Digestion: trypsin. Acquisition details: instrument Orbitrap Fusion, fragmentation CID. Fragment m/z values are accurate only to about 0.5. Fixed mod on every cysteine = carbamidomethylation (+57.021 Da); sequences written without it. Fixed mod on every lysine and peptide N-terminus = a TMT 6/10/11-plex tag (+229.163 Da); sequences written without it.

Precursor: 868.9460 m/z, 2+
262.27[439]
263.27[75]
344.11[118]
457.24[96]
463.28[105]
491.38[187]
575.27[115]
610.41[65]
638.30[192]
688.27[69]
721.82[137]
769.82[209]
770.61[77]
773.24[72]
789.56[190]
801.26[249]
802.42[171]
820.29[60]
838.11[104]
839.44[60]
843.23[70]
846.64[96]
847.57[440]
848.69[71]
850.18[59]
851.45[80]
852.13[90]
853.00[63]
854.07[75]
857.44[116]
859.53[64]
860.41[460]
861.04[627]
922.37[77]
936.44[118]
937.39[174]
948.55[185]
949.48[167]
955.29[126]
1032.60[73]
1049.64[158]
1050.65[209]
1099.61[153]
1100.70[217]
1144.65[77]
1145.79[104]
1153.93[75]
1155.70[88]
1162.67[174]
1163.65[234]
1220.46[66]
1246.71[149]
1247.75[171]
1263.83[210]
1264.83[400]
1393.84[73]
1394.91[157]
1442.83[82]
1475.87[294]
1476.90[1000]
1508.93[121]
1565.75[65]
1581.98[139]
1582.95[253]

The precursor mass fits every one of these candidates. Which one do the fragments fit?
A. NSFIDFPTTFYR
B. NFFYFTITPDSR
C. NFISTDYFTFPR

The answer is NFFYFTITPDSR, option B.

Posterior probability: 99%
Annotated peaks: y(2) 262.27, y(4)-NH3 457.24, a(2) 463.28, b(2) 491.38, y(5) 575.27, a(3) 610.41, b(3) 638.30, y(7) 789.56, p-H2O²⁺ 860.41, y(8) 936.44, b(5) 948.55, b(6)-NH3 1032.60, b(6) 1049.64, y(9) 1099.61, b(7)-H2O 1144.65, b(7) 1162.67, y(10) 1246.71, b(8) 1263.83, y(11) 1393.84, b(10) 1475.87